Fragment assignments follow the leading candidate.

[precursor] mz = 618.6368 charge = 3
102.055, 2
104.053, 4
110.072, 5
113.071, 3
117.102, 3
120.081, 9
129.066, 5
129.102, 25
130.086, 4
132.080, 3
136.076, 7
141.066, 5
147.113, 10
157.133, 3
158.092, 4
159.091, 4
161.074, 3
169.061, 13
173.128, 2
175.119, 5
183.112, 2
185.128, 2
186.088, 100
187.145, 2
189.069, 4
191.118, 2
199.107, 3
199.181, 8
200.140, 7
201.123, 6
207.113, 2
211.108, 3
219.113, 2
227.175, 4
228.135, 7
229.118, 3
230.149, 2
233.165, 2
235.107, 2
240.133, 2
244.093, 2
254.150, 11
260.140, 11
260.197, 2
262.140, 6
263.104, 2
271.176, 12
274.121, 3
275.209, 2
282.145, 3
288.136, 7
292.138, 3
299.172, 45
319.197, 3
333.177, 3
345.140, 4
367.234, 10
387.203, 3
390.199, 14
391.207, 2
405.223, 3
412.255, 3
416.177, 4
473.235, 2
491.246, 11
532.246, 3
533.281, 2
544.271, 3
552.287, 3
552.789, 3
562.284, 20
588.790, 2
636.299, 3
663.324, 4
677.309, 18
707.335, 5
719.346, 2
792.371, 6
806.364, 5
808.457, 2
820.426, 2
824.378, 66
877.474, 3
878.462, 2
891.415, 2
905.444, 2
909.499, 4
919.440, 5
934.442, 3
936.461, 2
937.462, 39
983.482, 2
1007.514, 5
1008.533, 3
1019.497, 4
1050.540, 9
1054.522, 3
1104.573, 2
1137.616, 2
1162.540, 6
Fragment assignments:
mz,ion
102.055,imm. E
104.053,imm. M
129.102,y1-18
130.086,y1-17
136.076,imm. Y
147.113,y1
200.140,a2
201.123,y2-17
211.108,b2-17
228.135,b2
319.197,y3
636.299,y6
707.335,y7
820.426,y8
983.482,y9
1054.522,y10
Call: VQDEAEKAYIAAMDTAK
Confidence in the match: 0.90
Mods: none
Theoretical neutral mass: 1852.8877 Da
Precursor error: +0.5 ppm
Bonds covered: 8 of 16
Measured neutral mass: 1852.889 Da
Stretches of unproven order: V1-Q2, D3-K7, A12-D14, T15-A16
Likely interfering peptide: ANIIFDATGADK [z=2] - b2 186.088, y2 262.140, b3 299.172, y3 333.177, y4 390.199, b4 412.255, y5 491.246, y6 562.284, y7 677.309, y8 824.378, y9 937.462, y10 1050.540

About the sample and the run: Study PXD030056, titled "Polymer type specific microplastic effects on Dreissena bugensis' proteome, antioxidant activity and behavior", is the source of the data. The biological source of the sample is Dreissena rostriformis bugensis. Sample details: material: digestive gland. Proteins were digested with trypsin. Run on Q Exactive HF-X.